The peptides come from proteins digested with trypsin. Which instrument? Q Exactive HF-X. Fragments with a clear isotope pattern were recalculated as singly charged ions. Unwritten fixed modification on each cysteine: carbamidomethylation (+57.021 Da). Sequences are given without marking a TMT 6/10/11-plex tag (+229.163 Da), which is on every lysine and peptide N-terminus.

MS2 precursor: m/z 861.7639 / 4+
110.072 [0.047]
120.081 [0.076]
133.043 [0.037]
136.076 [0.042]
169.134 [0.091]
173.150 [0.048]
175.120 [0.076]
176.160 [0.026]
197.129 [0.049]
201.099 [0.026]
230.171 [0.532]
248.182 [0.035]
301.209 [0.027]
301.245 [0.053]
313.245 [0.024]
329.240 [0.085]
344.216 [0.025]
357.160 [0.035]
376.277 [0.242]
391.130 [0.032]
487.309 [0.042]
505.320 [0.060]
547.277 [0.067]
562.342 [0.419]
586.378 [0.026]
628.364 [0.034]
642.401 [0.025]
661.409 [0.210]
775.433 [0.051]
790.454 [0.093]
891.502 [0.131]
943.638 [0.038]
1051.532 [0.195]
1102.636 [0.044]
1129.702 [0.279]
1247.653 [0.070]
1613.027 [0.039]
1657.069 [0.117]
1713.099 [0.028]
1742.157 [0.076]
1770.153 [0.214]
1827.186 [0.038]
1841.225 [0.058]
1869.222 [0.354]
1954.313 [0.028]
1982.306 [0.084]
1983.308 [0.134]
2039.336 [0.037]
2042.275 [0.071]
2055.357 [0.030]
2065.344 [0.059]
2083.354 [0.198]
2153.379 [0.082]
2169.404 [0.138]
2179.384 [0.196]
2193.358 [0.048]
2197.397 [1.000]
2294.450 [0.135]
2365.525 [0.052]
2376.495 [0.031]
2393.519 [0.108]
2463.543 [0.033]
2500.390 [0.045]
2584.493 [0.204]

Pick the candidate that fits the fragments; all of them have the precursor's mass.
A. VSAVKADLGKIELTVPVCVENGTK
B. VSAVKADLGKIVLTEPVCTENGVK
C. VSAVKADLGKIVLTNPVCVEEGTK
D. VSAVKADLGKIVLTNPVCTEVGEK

Candidate D, VSAVKADLGKIVLTNPVCTEVGEK. b and y ions matched: 8 for A, 11 for B, 17 for C and 21 for D.

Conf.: near certain
Explained peaks:
133.043,Imm-C(cam)
169.134,int PV-CO
197.129,int PV
230.171,whole tag
301.245,a1
329.240,b1
357.160,int PVC
376.277,y1
391.130,int CTE
487.309,b3
505.320,y2
562.342,y3
586.378,b4
661.409,y4
790.454,y5
891.502,y6
943.638,b5
1051.532,y7
1129.702,b7
1247.653,y9
1657.069,b10
1742.157,a11
1770.153,b11
1841.225,a12
1869.222,b12
1954.313,a13
1982.306,b13
1983.308,b13 13C
2055.357,a14
2065.344,b14-H2O
2083.354,b14
2169.404,a15
2179.384,b15-H2O
2197.397,b15
2294.450,b16
2365.525,a17
2376.495,b17-NH3
2393.519,b17